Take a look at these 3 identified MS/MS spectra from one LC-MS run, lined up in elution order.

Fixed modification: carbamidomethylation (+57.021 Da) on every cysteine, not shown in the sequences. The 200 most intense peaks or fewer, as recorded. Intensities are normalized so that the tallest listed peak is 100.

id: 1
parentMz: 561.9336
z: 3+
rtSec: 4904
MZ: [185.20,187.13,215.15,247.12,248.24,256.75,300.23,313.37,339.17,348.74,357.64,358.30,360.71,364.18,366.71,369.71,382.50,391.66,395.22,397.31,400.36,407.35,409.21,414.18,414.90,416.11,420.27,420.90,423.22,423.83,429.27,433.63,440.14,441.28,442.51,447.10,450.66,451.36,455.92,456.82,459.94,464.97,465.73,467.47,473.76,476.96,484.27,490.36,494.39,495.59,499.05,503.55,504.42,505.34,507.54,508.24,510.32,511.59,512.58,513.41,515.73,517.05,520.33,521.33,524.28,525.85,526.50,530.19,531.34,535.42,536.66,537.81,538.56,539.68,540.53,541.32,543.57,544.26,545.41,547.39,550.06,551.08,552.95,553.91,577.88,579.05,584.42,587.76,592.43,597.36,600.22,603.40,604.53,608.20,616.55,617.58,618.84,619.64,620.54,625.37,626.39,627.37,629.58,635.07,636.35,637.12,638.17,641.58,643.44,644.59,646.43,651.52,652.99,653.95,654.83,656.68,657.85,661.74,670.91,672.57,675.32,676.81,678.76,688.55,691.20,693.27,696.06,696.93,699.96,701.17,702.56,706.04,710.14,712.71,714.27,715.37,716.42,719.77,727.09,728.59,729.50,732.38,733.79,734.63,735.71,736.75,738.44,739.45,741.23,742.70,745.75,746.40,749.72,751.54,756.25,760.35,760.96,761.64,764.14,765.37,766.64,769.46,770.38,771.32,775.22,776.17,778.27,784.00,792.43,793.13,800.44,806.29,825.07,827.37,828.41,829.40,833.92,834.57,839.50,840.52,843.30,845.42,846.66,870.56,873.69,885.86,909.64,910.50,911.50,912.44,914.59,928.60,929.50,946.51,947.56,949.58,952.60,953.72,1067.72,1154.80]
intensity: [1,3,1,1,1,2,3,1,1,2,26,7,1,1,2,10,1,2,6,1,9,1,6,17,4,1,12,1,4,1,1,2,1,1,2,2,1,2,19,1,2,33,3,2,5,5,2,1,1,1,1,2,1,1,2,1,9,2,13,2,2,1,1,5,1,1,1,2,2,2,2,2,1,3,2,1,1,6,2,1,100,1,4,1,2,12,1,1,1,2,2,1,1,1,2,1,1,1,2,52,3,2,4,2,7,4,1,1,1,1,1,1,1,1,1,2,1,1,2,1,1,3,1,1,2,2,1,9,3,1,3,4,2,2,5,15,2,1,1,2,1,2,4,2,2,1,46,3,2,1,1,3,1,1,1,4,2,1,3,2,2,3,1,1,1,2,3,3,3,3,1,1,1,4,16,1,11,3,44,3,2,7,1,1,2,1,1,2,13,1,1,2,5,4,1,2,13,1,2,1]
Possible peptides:
* QYTHSDITLDDFTK (confidence 0.99)
Explained intensity: 40%
From protein: Uncharacterized hydrolase SAV2581 (SAV2581, Q99R57)
Taxon: Staphylococcus aureus
Marked peaks:
395.22 → y3
510.32 → y4
625.37 → y5
738.44 → y6
369.71 → y6++
839.50 → y7
420.27 → y7++
952.60 → y8
476.96 → y8++
1067.72 → y9
696.93 → y12++
732.38 → b6
845.42 → b7
423.22 → b7++
946.51 → b8
473.76 → b8++
715.37 → b6-NH3
828.41 → b7-NH3
414.18 → b7-H2O++
579.05 → b10-H2O++
464.97 → y12+++ or b8-H2O++
626.39 → y5 13C
716.42 → b6-NH3 13C
739.45 → y6 13C
829.40 → b7-NH3 13C
840.52 → y7 13C
947.56 → b8 13C
953.72 → y8 13C

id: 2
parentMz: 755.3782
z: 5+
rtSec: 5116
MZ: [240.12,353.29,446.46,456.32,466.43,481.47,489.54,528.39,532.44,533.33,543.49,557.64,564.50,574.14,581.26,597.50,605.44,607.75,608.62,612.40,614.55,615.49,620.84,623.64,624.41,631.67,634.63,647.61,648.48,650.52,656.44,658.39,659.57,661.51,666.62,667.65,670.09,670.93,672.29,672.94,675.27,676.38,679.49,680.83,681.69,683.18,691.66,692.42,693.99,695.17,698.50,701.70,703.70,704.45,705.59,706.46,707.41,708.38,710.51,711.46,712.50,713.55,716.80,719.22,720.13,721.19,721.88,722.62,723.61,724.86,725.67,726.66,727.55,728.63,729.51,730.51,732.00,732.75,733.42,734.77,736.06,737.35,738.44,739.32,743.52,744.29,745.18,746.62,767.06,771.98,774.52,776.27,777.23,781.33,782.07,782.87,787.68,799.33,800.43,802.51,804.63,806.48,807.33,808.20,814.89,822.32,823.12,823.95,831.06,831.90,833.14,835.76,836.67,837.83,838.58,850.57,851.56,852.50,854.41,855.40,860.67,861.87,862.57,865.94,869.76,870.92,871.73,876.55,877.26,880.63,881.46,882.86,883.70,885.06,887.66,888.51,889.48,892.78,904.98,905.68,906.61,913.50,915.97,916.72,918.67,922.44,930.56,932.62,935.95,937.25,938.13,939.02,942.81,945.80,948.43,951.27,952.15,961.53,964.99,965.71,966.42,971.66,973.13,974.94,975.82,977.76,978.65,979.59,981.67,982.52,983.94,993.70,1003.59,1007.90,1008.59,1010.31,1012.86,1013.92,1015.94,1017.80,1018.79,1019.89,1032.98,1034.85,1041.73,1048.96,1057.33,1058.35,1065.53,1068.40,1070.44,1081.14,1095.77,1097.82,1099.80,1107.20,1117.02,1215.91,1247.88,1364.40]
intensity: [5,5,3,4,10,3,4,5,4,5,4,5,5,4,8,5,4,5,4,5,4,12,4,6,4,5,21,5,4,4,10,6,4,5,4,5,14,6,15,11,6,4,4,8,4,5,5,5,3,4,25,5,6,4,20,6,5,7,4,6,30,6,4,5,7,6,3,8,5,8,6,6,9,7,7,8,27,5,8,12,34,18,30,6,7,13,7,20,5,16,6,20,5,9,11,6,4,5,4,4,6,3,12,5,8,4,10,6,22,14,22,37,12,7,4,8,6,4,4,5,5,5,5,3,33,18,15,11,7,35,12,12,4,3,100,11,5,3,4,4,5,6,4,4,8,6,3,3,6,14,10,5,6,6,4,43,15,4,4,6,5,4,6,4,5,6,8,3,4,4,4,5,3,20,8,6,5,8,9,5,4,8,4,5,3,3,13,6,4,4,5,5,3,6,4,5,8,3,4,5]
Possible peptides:
* VKAGEYSDCHDADLVVICAGAAQKPGETRLDLVSK (confidence 0.98)
Explained intensity: 17%
From protein: L-lactate dehydrogenase 1 (ldh1, A6QDL6)
Taxon: Staphylococcus aureus
Marked peaks:
466.43 → y8++
736.06 → y13++
835.76 → y16++
951.27 → y18++
634.63 → y18+++
1057.33 → y20++
738.44 → y21+++
724.86 → b13++
781.33 → b14++
831.06 → b15++
880.63 → b16++
937.25 → b17++
656.44 → y6-H2O

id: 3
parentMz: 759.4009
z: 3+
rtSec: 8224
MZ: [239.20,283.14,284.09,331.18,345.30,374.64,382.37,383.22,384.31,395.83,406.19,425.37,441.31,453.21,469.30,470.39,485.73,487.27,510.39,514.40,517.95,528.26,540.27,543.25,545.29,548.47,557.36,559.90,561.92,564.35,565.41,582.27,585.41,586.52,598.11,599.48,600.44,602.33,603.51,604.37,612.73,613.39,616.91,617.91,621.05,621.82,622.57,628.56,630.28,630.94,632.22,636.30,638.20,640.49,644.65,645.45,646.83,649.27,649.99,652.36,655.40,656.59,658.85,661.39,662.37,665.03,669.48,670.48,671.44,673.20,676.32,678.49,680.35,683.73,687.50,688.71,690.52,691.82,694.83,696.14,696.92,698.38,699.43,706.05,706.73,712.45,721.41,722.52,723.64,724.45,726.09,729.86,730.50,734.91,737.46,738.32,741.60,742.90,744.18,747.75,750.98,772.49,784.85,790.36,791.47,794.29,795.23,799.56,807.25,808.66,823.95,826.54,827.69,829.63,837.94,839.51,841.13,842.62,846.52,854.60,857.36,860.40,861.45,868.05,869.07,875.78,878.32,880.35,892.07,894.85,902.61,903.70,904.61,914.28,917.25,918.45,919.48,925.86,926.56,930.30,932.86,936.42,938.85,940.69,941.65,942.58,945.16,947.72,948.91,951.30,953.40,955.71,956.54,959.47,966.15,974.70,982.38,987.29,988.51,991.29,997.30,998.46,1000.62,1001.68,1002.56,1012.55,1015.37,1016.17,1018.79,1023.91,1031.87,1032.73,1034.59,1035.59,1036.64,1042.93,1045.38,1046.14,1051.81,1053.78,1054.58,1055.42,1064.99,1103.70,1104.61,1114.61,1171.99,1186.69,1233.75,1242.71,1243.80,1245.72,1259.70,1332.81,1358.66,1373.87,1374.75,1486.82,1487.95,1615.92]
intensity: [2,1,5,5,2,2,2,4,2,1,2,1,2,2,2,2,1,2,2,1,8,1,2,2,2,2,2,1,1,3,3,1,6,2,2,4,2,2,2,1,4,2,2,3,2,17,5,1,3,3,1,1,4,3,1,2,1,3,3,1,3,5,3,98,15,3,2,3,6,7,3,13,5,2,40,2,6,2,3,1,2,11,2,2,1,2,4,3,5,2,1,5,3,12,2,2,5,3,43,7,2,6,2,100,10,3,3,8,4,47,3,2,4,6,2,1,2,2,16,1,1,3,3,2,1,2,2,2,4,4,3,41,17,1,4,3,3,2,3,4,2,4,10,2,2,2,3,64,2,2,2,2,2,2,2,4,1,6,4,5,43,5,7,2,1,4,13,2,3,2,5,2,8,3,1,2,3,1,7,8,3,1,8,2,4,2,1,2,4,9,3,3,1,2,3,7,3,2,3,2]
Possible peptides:
* GLLVSDIKEGTEMIEPFIER (confidence 0.99)
Explained intensity: 56%
Marked peaks:
564.35 → y4
661.39 → y5
790.36 → y6
1034.59 → y8
846.52 → y14++
947.72 → y16++
997.30 → y17++
1053.78 → y18++
383.22 → b4
585.41 → b6
698.38 → b7
826.54 → b8
1012.55 → b10
1242.71 → b12
621.82 → b12++
687.50 → b13++
744.18 → b14++
808.66 → b15++
678.49 → b13-H2O++
799.56 → b15-H2O++
903.70 → y7 or y15++
938.85 → y16-H2O++ or y16-NH3++
586.52 → b6 13C
662.37 → y5 13C
699.43 → b7 13C
791.47 → y6 13C
1035.59 → y8 13C
1243.80 → b12 13C

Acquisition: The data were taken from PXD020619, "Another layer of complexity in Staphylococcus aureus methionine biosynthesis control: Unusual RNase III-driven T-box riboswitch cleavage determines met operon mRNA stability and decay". Sample: Staphylococcus aureus subsp. aureus str. Newman. Peptides were produced with trypsin as the protease. The spectra were recorded with CID fragmentation. The fragment scans are low resolution (about ±0.5 m/z).